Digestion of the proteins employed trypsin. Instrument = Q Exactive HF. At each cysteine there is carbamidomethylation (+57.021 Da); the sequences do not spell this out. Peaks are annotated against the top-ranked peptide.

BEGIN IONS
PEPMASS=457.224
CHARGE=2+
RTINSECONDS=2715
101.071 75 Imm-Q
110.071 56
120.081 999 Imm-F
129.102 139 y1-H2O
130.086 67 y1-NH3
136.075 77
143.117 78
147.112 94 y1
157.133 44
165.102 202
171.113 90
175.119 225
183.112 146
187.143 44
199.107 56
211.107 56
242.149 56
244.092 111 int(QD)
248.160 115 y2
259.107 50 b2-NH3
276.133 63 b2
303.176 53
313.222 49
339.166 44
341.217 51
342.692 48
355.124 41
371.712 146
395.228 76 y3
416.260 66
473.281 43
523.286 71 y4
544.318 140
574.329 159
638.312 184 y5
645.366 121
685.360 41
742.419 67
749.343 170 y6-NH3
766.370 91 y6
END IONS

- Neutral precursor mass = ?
  912.433 Da, where the mass equals 2 times (m/z − 1.00728).

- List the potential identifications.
  FQDQFTK, probability 99%

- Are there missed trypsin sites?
  There are none.

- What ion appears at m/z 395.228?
  Ion y3 is the peak at m/z 395.228: the last 3 residues (FTK), charge 1+.

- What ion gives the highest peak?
  Ion Imm-F is the peak at m/z 120.081: the immonium ion of phenylalanine.